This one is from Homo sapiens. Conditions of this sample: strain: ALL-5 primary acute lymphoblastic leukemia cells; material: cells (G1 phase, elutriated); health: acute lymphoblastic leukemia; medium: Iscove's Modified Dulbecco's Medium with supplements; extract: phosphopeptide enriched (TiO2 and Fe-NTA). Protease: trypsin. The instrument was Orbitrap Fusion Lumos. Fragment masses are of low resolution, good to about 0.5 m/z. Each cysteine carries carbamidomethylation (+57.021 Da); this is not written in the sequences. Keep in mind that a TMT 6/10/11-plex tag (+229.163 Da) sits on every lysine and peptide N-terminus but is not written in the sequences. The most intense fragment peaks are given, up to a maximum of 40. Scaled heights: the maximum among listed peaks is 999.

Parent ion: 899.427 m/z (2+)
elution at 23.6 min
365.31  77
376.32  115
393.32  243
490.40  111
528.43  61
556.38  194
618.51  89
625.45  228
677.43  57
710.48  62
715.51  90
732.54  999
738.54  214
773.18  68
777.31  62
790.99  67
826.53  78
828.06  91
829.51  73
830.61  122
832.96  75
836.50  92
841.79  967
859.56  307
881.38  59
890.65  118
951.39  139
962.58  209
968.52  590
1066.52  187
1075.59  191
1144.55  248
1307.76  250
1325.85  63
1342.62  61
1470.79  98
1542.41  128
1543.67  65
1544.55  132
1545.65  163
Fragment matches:
* 376.32 = y1
* 490.40 = y2
* 618.51 = y3
* 732.54 = y4
* 962.58 = y6
* 1075.59 = y7
* 393.32 = b1
* 556.38 = b2
* 836.50 = b4
* 951.39 = b5
* 1066.52 = b6
* 715.51 = y4-NH3
* 829.51 = y5-H2O
* 1144.55 = y8-H3PO4
* 1307.76 = y9-H3PO4
* 625.45 = b3-H3PO4
* 738.54 = b4-H3PO4
* 968.52 = b6-H3PO4
* 365.31 = a1
* 528.43 = a2
* 890.65 = p-H2O++
Proposed sequence: YYS(ph)IDDNQNK
Confidence: high
Calculated mass: 1796.8388 Da | Matched intensity: 62% | Bonds covered: 9 of 9 | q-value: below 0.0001 | Protein match: Nuclear receptor coactivator 7 (NCOA7, Q8NI08) | Protein positions: 87-96 | Protein's organism: Homo sapiens | Neutral mass: 1796.839 Da | Order taken from the database: none